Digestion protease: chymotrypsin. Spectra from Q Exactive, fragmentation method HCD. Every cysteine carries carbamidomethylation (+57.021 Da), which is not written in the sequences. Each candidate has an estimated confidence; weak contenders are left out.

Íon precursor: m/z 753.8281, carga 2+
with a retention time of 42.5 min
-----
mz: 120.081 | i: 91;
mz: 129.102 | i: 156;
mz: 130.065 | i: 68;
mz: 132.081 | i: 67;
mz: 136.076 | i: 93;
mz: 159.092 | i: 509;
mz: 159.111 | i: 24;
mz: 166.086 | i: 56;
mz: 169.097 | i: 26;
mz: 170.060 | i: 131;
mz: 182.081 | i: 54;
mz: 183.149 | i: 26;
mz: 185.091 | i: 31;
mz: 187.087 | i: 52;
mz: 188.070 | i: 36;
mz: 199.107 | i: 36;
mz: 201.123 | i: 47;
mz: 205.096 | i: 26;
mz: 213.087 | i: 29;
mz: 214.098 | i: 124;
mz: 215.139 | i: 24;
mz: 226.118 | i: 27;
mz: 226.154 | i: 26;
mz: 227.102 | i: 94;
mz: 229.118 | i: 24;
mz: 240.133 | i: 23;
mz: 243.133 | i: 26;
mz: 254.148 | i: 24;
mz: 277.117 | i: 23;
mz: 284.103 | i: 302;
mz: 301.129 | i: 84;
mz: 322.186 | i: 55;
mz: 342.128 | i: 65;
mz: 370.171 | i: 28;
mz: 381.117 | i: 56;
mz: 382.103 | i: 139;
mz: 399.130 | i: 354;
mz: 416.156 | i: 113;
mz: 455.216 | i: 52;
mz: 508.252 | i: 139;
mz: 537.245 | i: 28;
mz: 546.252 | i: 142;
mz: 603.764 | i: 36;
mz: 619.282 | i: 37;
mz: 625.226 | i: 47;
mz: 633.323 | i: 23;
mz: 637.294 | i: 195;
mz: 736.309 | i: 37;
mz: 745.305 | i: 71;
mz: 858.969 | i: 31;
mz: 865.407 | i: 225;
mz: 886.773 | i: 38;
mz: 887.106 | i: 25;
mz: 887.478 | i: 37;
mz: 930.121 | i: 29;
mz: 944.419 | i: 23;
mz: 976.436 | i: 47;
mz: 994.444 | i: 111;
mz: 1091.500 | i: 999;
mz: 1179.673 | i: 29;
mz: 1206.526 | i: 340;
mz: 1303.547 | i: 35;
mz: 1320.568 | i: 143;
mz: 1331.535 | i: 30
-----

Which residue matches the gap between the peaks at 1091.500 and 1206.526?
A residue mass of 115.027, that of aspartate (D), matches the observed gap of 115.026.

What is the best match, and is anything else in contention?
WNDPELDEGERF
Match probability: 0.99

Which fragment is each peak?
y9 1091.500 | W immonium 159.092 | b3-NH3 399.130 | y10 1206.526 | b2-NH3 284.103 | y7 865.407 | y5 637.294 | y11 1320.568 | y9^2 546.252 | y4 508.252 | b3 416.156 | y8 994.444 | internal PE 227.102 | F immonium 120.081 | b2 301.129 | internal DPE 342.128 | y1 166.086 | y2 322.186 | internal DPEL 455.216 | internal LD-CO 201.123 | y8-H2O 976.436 | b5-NH3 625.226 | y5-H2O 619.282 | y10^2 603.764 | internal PE-CO 199.107 | y11-NH3 1303.547 | internal DP-CO 185.091 | internal DP 213.087 | y9-H2O^2 537.245 | internal EL 243.133 | internal EL-CO 215.139 | internal LD 229.118

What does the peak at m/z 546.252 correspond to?
The annotation at m/z 546.252 is y9^2, which stands for the last 9 residues (PELDEGERF), charge 2+.

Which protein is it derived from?
Protein KRI1 homolog (KRI1, Q8N9T8), residues 228 to 239.

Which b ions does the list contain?
b2 and b3.